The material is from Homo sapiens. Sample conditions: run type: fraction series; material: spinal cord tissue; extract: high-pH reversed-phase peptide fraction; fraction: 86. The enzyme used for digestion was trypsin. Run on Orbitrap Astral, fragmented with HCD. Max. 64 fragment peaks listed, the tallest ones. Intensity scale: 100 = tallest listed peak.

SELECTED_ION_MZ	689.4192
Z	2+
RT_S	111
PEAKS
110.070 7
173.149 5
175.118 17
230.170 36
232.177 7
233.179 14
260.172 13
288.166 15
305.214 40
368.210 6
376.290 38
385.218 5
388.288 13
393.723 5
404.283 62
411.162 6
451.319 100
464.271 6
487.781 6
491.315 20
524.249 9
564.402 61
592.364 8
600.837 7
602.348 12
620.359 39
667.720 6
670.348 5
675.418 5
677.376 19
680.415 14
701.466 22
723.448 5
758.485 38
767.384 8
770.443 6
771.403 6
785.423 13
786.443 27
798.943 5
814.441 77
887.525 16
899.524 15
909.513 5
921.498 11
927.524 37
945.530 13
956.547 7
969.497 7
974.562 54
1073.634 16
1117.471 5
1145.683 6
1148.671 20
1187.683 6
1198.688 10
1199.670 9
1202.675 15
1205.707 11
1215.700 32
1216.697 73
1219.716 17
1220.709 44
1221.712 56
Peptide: [TMTpro]-VSEGHLK[TMTpro]
Conf.: firm
Could also be: none
Elemental formula: C49[13C]14H106N12[15N]4O17 | Theoretical neutral mass: 1376.8273 Da | Explained intensity: 57% | Protein match: Glial fibrillary acidic protein (GFAP, P14136) | Position in protein: 399-405 | Species: Homo sapiens | Measured neutral mass: 1376.824 Da | Cleavage: one end was not made by the enzyme
Fragment ions:
451.32  y(1)
564.40  y(2)
701.47  y(3)
758.49  y(4)
887.53  y(5)
974.56  y(6)
487.78  y(6)^2
404.28  b(1)
491.32  b(2)
620.36  b(3)
677.38  b(4)
814.44  b(5)
927.52  b(6)
464.27  b(6)^2
956.55  y(6)-H2O
602.35  b(3)-H2O
909.51  b(6)-H2O
376.29  a(1)
592.36  a(3)
786.44  a(5)
899.52  a(6)
680.42  precursor-H2O^2
411.16  internal SEGH
110.07  Imm-H
305.21  whole tag